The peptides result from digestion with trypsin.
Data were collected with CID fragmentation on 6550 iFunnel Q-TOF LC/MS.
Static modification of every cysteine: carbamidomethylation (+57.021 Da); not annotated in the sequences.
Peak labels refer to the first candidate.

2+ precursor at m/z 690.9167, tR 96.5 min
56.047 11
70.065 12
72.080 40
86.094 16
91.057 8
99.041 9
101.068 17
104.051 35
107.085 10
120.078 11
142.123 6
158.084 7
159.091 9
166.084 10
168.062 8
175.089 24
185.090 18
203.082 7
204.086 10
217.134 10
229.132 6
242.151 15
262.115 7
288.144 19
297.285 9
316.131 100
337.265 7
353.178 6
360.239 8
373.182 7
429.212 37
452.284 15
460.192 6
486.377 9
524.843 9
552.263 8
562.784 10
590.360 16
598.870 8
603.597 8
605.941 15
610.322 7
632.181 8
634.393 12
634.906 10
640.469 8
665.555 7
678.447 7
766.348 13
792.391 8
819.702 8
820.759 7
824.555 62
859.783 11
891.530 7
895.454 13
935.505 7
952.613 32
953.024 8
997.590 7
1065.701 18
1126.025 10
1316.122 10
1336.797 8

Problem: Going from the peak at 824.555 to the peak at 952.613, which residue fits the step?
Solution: A difference of 128.058 is observed; it matches glutamine (Q), residue mass 128.059.

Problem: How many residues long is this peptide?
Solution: Its length is 12 residues.

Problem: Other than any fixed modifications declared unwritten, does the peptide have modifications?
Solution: Yes. To report: acetylation on the N-terminus.

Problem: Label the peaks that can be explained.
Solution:
  316.131 b3
  824.555 y7
  429.212 b4
  104.051 Imm-M
  952.613 y8
  175.089 int. AM-CO
  185.090 b2
  1065.701 y9
  86.094 Imm-L/I
  590.360 y10-NH3 2+
  452.284 int. PQII
  895.454 b8
  70.065 Imm-P
  634.393 y11 2+
  524.843 y9-NH3 2+
  598.870 y10 2+
  678.447 int. PQIILL
  203.082 int. AM

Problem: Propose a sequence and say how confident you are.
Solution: (ac)-AAMLQPQIILLK
Confidence: confident, 99%

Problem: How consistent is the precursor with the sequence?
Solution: The theoretical m/z is 690.9178, which gives an error of -1.6 ppm.

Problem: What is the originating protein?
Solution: T-complex protein 1 subunit eta (L484_018697, W9S7B2, Morus notabilis), residues 2 to 13.